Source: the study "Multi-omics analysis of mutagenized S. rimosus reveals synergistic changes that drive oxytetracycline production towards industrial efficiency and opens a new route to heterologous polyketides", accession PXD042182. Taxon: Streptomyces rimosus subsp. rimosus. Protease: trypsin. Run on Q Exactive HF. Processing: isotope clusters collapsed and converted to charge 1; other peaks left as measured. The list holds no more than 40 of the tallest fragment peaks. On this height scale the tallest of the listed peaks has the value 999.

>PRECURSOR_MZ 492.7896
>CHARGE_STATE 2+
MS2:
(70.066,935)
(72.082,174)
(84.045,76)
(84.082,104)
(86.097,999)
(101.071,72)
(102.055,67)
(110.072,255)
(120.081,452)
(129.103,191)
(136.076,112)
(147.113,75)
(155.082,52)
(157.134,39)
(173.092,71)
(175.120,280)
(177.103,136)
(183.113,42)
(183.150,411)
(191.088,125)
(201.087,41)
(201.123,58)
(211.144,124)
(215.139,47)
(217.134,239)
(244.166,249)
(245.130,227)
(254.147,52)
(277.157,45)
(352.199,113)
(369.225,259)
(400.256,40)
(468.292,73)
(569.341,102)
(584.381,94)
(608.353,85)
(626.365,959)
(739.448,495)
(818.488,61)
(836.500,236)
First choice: FPIGTVPPR isolated at M+1 (fairly high, 90%); else EASLALGVPK (very low, 5%)
More than one peptide fits the precursor and some of the fragments.
Modified residues: none
Calculated monoisotopic mass: 982.5600 Da
Explained intensity: 76%
Bonds covered: 7 of 8
Observed mass: 983.565 Da (M+1 peak)
Peak annotations, assuming the first: 70.07 [immonium P] | 72.08 [immonium V] | 86.10 [immonium L/I] | 120.08 [immonium F] | 175.12 [y_1] | 183.11 [internal TV-H2O] | 183.15 [internal PI-CO] | 201.12 [internal TV] | 211.14 [internal PI] | 217.13 [a_2] | 245.13 [b_2] | 352.20 [y_3-NH3] | 369.23 [y_3] | 468.29 [y_4] | 569.34 [y_5] | 608.35 [y_6-H2O] | 626.37 [y_6] | 739.45 [y_7] | 818.49 [y_8-H2O] | 836.50 [y_8]